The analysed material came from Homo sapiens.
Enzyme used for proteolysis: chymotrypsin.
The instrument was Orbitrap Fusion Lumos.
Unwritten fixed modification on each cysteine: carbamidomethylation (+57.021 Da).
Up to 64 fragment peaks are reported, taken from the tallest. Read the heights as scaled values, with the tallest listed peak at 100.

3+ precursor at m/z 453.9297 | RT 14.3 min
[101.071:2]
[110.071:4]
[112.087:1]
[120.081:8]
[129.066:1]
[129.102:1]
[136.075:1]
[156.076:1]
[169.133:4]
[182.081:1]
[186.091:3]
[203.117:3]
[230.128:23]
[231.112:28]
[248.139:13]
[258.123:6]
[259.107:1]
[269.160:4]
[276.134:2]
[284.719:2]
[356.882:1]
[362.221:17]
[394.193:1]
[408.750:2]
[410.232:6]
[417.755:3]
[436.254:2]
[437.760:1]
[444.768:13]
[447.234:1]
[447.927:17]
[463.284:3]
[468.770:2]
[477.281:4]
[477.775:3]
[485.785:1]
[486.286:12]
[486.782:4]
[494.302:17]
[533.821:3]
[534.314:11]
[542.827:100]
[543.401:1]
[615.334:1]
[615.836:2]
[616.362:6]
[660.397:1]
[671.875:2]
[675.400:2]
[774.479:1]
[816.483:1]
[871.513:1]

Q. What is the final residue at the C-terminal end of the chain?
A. Leucine or isoleucine [L/I].

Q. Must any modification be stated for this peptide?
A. No, there is none to report.

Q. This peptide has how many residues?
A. Peptide length = 11 residues.

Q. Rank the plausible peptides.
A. QFPVGRIHRHL
Estimated confidence: near certain, 99%
Other contenders: none

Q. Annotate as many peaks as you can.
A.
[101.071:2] a1
[110.071:4] H immonium
[112.087:1] R-17 immonium
[120.081:8] F immonium
[129.066:1] ?
[129.102:1] ?
[136.075:1] ?
[156.076:1] ?
[169.133:4] ?
[182.081:1] ?
[186.091:3] ?
[203.117:3] ?
[230.128:23] ?
[231.112:28] ?
[248.139:13] a2
[258.123:6] b2-18
[259.107:1] b2-17
[269.160:4] y2
[276.134:2] b2
[284.719:2] ?
[356.882:1] ?
[362.221:17] y9^3+
[394.193:1] ?
[408.750:2] ?
[410.232:6] ?
[417.755:3] ?
[436.254:2] y7-17^2+
[437.760:1] ?
[444.768:13] y7^2+
[447.234:1] ?
[447.927:17] p-18^3+
[463.284:3] ?
[468.770:2] ?
[477.281:4] ?
[477.775:3] ?
[485.785:1] y8-17^2+
[486.286:12] ?
[486.782:4] ?
[494.302:17] y8^2+
[533.821:3] ?
[534.314:11] y9-17^2+
[542.827:100] y9^2+
[543.401:1] ?
[615.334:1] ?
[615.836:2] ?
[616.362:6] y10^2+
[660.397:1] internal-PVGRIH
[671.875:2] ?
[675.400:2] y5
[774.479:1] ?
[816.483:1] ?
[871.513:1] ?